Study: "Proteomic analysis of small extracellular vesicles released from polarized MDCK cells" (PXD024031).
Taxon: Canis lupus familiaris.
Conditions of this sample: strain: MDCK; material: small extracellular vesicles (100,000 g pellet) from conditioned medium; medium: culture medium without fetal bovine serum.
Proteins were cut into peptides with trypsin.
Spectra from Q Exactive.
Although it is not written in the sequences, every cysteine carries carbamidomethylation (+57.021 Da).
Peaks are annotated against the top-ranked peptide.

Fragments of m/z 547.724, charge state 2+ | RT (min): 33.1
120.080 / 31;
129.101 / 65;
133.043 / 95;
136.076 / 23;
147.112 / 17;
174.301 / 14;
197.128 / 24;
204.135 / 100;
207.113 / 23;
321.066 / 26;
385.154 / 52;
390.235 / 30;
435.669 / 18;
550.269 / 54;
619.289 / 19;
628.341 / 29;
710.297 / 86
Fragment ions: y1 147.11 | y2 204.14 | y4 390.24 | y5 550.27 | y6 710.30 | y7(2+) 435.67 | b3 385.15 | y1-18 129.10 | b2-18 207.11 | a2 197.13 | internal CC 321.07 | Imm-C(cam) 133.04
Peptide candidates:
1. [Gln->pyro-Glu]-QLCCCSVGK (very high, 99%)
Theoretical neutral mass: 1093.4355 Da
Bonds covered: 6 of 8
Precursor neutral mass: 1093.433 Da